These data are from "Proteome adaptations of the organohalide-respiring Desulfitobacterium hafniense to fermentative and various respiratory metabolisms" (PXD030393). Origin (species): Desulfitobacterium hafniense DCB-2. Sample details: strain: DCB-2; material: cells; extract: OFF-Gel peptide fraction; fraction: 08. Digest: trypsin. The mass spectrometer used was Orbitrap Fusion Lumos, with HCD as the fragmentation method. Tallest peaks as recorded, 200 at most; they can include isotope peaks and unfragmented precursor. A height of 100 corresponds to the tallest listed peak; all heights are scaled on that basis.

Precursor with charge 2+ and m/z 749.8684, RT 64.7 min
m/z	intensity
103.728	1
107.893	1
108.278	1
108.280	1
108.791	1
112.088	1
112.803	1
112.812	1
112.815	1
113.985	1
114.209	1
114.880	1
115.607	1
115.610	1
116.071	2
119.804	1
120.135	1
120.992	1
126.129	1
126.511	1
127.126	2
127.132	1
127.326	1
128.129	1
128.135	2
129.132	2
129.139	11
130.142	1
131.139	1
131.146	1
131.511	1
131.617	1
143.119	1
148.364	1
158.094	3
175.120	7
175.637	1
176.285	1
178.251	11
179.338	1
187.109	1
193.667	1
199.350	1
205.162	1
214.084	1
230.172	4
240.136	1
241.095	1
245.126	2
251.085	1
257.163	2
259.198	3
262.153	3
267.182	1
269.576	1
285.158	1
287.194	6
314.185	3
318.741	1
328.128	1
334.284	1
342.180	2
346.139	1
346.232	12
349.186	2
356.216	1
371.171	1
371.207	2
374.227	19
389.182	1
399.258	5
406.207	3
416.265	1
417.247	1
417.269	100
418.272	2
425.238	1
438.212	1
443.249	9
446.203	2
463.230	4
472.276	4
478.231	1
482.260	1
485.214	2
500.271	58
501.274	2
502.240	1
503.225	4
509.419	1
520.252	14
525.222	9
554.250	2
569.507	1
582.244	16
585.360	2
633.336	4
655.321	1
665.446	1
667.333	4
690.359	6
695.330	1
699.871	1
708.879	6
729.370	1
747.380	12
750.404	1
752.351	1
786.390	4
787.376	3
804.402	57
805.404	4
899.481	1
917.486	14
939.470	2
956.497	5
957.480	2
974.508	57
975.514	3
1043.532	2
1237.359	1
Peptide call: (+229.16)-GSC(+47.98)GIGGGIGGGSSR
Match probability: 90%
Molecular formula: C54[13C]4H100N19[15N]O24S; Calculated monoisotopic mass: 1497.7045 Da; Precursor mass error: +11.9 ppm; Cleavages seen: 14 of 14; Observed mass: 1497.722 Da; Order taken from the database: none
Labelled peaks: 112.088 [imm(R-17)], 126.129 [tag reporter], 127.126 [tag reporter], 127.132 [tag reporter], 128.129 [tag reporter], 128.135 [tag reporter], 129.132 [tag reporter], 129.139 [tag reporter], 130.142 [tag reporter], 131.139 [tag reporter], 131.146 [tag reporter], 158.094 [y1-17], 175.120 [y1], 230.172 [whole tag], 245.126 [y2-17], 259.198 [a1], 262.153 [y2], 285.158 [GIGG internal], 287.194 [b1], 346.232 [a2], 349.186 [y3], 356.216 [b2-18], 374.227 [b2], 389.182 [y4-17], 406.207 [y4], 446.203 [y5-17], 463.230 [y5], 502.240 [y6-18], 503.225 [y6-17], 520.252 [y6], 525.222 [b3], 554.250 [y13-18^2], 582.244 [b4], 633.336 [y7], 667.333 [a5], 690.359 [y8], 695.330 [b5], 729.370 [y9-18], 747.380 [y9], 752.351 [b6], 786.390 [y10-18], 787.376 [y10-17], 804.402 [y10], 805.404 [y10+i], 899.481 [y11-18], 917.486 [y11], 956.497 [y12-18], 957.480 [y12-17], 974.508 [y12], 975.514 [y12+i]